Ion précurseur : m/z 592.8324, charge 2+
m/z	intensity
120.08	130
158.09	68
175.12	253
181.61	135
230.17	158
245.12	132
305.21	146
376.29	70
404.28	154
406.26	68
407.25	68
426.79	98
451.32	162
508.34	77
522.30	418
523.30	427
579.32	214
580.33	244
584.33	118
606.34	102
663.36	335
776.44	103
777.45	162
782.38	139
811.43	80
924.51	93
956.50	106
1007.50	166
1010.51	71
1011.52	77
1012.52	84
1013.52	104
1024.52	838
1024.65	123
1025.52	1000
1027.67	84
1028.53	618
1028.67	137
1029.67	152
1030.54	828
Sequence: (tmtpro)-VSGDIFSR [0.95]
Molecular formula: C46[13C]7H86N12[15N]2O16
Theoretical neutral mass: 1183.6522 Da
Error: -1.6 ppm
Bonds covered: 4 of 7
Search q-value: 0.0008
Neutral mass: 1183.650 Da
Explained peaks:
y4 522.30
b4 663.36
y1 175.12
b1 404.28
cleaved tag 305.21
y2-NH3 245.12
immonium F 120.08
b5 776.44
a1 376.29
y1-NH3 158.09

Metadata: The material is from Homo sapiens. The study asks why Merkel cell carcinoma cells are sensitive to PRMT5 inhibition. Cells were treated with a PRMT5 inhibitor for 4, 8 or 12 days and profiled by multiplexed TMT proteomics, alongside CRISPR screening and transcriptome analysis of detained intron splicing. Protease for the digest: trypsin. The spectra come from Orbitrap Eclipse, and fragmentation was by HCD.